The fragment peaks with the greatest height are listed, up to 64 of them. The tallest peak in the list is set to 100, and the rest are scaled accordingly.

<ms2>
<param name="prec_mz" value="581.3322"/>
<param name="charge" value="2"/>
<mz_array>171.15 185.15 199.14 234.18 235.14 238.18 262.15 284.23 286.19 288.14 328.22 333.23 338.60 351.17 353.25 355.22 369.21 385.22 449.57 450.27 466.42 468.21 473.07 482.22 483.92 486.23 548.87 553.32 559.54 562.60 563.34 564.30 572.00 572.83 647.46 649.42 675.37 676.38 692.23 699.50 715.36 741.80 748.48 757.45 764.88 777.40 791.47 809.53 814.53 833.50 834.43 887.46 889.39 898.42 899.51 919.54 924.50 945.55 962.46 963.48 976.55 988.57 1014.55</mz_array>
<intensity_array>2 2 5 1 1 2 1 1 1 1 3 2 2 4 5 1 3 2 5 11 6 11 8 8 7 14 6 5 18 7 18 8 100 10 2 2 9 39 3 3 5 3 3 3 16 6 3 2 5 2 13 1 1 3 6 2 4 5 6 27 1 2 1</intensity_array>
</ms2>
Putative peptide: VVEGTPLIDGR(+6.02) (prob. 0.99)
Chemical formula: C44[13C]6H86N14O17 | Calculated mass: 1160.6497 Da | Error: +0.2 ppm | Intensity explained: 55% | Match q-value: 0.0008 | Source protein: Delta(14)-sterol reductase LBR (LBR, Q14739) | Neutral mass: 1160.650 Da | Residues whose order the peaks leave open: P6-I8, G10-R11
Ions assigned: 238.18 y2, 353.25 y3, 676.38 y6, 777.40 y7, 834.43 y8, 963.48 y9, 482.22 y9++, 199.14 b2, 328.22 b3, 385.22 b4, 486.23 b5, 809.53 b8, 924.50 b9, 945.55 y9-H2O, 468.21 b5-H2O, 791.47 b8-H2O, 171.15 a2, 572.00 parent-H2O++

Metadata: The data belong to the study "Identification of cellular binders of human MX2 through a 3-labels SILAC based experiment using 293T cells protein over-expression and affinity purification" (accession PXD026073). Taxon: Homo sapiens. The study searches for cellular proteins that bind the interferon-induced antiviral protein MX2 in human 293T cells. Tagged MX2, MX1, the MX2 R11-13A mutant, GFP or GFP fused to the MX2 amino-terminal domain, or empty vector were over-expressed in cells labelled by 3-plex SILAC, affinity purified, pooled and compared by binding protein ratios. The sample: strain: 293T; material: cell lysate; extract: streptavidin affinity purification. Protease used: trypsin. The data come from LTQ Orbitrap Velos. Fragment tolerance: 0.5 m/z.